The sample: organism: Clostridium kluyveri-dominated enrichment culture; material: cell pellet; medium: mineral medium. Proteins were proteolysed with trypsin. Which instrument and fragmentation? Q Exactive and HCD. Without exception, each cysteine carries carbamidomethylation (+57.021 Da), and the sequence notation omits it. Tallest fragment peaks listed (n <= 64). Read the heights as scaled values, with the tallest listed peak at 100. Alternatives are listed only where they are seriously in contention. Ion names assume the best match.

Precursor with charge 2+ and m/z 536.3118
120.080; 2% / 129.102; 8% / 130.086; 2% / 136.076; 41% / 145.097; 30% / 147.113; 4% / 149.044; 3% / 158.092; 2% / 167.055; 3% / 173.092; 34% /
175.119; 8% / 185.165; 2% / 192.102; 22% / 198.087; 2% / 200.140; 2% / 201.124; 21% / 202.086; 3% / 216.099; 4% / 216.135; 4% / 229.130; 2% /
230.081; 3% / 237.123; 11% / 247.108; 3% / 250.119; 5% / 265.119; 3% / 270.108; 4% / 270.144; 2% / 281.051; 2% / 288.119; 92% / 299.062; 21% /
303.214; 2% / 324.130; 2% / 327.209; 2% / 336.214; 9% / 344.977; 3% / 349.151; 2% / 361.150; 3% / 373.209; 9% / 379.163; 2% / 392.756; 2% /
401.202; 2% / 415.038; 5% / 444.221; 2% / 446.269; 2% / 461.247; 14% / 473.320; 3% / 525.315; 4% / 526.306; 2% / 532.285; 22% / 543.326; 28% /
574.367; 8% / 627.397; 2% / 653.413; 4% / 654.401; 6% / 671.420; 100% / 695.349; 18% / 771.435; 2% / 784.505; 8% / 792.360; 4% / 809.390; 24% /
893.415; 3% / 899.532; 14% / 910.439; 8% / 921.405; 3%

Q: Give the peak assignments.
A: 129.102 [y1-H2O], 130.086 [y1-NH3], 145.097 [a2], 147.113 [y1], 173.092 [b2], 270.108 [b3-H2O], 270.144 [int PTA], 288.119 [b3], 303.214 [y2], 327.209 [y6-H2O²⁺], 336.214 [y6²⁺], 373.209 [a4], 392.756 [y7²⁺], 401.202 [b4], 473.320 [y4], 525.315 [int PTAVR], 574.367 [y5], 653.413 [y6-H2O], 671.420 [y6], 784.505 [y7], 899.532 [y8]

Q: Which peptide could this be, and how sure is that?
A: {"TADIPTAVRK": "high"}

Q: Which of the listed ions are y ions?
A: y1, y2, y4, y5, y6, y7 and y8.